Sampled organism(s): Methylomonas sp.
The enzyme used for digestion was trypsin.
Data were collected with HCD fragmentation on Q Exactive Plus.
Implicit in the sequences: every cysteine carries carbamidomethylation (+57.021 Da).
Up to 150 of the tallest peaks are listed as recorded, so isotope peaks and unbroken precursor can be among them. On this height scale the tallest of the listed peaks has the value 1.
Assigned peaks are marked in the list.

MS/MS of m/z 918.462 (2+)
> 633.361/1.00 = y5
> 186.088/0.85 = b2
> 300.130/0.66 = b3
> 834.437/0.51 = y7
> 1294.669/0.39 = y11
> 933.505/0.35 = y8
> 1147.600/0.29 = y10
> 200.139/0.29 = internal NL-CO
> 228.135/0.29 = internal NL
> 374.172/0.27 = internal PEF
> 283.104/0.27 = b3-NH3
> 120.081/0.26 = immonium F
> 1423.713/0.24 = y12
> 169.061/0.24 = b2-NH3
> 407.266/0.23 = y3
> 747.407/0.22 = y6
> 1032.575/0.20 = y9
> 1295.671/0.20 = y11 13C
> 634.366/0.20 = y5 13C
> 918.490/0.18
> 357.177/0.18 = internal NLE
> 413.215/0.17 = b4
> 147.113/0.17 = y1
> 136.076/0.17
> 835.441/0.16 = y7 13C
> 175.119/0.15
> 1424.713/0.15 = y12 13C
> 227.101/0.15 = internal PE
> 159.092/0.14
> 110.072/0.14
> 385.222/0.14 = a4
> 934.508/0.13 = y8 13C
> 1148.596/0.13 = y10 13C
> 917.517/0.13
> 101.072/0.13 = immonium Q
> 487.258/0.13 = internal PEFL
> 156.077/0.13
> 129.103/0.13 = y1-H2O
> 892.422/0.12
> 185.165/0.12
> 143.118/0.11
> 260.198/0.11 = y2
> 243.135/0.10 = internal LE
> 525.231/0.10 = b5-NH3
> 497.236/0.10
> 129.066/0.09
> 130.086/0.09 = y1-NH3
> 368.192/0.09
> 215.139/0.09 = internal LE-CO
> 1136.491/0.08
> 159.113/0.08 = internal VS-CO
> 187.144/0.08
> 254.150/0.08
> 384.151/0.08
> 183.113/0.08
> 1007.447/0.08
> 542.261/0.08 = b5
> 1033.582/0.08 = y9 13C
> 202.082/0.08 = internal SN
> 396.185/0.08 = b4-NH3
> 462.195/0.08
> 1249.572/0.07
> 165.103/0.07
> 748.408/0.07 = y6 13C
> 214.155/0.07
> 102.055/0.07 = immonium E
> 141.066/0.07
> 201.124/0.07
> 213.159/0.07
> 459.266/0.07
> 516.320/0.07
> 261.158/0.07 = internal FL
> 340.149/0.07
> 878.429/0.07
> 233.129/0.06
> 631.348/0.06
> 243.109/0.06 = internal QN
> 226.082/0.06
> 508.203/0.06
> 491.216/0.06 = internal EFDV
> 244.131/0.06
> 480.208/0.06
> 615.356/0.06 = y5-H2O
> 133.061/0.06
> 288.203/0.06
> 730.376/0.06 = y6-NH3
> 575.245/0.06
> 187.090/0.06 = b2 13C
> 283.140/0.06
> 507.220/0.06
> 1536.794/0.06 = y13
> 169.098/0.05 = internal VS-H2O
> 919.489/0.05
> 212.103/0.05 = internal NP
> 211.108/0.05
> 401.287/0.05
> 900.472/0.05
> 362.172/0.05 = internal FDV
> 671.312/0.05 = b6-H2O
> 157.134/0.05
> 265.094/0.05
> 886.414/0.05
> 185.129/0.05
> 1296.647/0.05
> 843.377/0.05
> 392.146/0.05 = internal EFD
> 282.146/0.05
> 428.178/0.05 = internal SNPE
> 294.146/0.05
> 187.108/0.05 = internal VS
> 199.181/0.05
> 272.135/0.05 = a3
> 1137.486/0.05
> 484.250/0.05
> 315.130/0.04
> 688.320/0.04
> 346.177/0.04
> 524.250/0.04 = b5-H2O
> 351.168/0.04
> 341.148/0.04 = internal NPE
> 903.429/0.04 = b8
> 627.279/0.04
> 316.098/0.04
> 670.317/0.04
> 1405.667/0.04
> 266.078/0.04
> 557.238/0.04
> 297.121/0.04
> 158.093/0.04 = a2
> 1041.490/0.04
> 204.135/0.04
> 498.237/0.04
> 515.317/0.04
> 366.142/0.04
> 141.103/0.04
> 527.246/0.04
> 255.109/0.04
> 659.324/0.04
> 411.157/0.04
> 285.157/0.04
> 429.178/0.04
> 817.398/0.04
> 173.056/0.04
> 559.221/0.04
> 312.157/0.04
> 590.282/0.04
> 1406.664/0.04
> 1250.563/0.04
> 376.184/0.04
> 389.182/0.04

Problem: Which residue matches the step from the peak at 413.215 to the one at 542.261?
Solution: The gap comes to 129.046. The residue that fits is glutamate (E), residue mass 129.043.

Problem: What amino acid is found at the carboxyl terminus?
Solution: Lysine, i.e. K.

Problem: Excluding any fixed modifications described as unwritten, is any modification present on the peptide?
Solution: None to report.

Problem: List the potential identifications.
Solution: GQNLEFDVVSNPEFLK (firm)

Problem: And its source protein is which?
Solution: UDP-glucose 6-dehydrogenase (A1356_14790, A0A291IPR1, Methylomonas koyamae), residues 142 to 157.